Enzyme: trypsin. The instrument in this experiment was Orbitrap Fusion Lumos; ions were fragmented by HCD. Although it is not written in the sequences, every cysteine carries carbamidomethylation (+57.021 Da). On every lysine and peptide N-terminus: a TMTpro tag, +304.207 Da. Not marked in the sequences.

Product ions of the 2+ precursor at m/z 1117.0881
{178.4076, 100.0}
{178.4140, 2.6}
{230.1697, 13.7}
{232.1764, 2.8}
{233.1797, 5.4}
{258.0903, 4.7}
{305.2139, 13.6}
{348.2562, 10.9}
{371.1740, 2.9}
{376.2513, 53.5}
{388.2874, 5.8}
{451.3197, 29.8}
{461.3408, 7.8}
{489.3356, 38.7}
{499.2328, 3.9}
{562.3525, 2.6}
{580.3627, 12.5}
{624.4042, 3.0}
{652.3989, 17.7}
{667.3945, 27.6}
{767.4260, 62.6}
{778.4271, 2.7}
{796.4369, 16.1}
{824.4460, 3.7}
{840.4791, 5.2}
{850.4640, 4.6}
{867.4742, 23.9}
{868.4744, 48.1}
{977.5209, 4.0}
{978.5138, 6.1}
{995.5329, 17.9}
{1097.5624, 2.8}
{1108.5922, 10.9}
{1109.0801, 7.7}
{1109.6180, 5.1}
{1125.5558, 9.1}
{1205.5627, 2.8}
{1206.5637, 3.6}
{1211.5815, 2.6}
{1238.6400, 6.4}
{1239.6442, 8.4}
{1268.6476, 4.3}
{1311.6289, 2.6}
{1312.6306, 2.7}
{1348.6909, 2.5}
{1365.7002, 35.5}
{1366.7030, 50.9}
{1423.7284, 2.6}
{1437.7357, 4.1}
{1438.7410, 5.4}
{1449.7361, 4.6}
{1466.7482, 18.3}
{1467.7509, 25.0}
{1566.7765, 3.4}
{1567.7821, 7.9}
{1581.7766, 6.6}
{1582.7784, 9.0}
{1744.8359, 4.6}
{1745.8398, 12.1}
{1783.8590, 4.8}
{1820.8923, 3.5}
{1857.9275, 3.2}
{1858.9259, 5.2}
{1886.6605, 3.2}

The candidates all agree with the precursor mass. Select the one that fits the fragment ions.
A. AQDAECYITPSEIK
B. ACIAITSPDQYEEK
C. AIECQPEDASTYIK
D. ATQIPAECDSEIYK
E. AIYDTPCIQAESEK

E, AIYDTPCIQAESEK. The counts of b and y ions that match are 3 for A, 4 for B, 5 for C, 3 for D and 22 for E.

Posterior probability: 99%
Peaks accounted for: 258.0903 is int(PC); 305.2139 is cleaved tag; 348.2562 is a1; 371.1740 is int(PCI); 376.2513 is b1; 451.3197 is y1; 461.3408 is a2; 489.3356 is b2; 499.2328 is int(PCIQ); 562.3525 is y2-H2O; 580.3627 is y2; 624.4042 is a3; 652.3989 is b3; 667.3945 is y3; 767.4260 is b4; 778.4271 is y4-H2O; 796.4369 is y4; 840.4791 is a5; 850.4640 is b5-H2O; 867.4742 is y5; 868.4744 is b5; 977.5209 is y6-H2O; 978.5138 is y6-NH3; 995.5329 is y6; 1097.5624 is a7; 1125.5558 is b7; 1238.6400 is b8; 1239.6442 is b8 iso1; 1268.6476 is y8; 1348.6909 is b9-H2O; 1365.7002 is y9; 1366.7030 is b9; 1437.7357 is b10; 1438.7410 is b10 iso1; 1466.7482 is y10; 1467.7509 is y10 iso1; 1566.7765 is b11; 1581.7766 is y11; 1582.7784 is y11 iso1; 1744.8359 is y12; 1857.9275 is y13; 1858.9259 is y13 iso1